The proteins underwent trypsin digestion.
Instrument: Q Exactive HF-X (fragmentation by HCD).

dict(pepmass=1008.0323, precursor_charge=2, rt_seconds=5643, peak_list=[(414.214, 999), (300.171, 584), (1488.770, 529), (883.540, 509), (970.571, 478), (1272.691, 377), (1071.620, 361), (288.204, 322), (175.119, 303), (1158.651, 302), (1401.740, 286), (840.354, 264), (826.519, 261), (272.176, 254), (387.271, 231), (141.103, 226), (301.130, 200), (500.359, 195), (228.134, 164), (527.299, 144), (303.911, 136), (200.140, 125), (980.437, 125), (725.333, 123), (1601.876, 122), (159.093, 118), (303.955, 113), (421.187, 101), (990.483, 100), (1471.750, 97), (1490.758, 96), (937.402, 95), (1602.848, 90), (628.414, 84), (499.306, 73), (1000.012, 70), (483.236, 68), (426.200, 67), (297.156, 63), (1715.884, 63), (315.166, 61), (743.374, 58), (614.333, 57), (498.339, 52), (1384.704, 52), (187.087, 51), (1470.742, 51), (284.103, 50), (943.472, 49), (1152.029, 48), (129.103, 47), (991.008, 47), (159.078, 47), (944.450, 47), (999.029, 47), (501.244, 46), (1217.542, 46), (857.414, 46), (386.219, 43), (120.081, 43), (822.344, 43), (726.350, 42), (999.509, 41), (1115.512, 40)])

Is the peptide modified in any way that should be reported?
No, nothing to report.

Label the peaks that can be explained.
y1+ = 175.12, y2+ = 288.20, y3+ = 387.27, y4+ = 500.36, y5+ = 628.41, y7+ = 826.52, y8+ = 883.54, y9+ = 970.57, y10+ = 1071.62, y11+ = 1158.65, y12+ = 1272.69, y13+ = 1401.74, y14+ = 1488.77, y16+ = 1715.88, b2+ = 300.17, b3+ = 414.21, b4+ = 527.30, b5+ = 614.33, b6+ = 743.37, b7+ = 857.41, b8+ = 944.45, y13-NH3+ = 1384.70, y14-NH3+ = 1471.75, b6-NH3+ = 726.35, b10-NH3+ = 1115.51, a2+ = 272.18, a3+ = 386.22, a4+ = 499.31, precursor-H2O++ = 999.03, precursor-NH3++ = 999.51, internal NL-CO = 200.14, internal NL = 228.13, internal NLS-H2O = 297.16, internal WN = 301.13, internal NLS = 315.17, internal WNLS = 501.24, W immonium = 159.09, precursor-NH3++ M+1 = 1000.01

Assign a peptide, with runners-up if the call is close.
IWNLSENSTSGPTQLVLR, 99%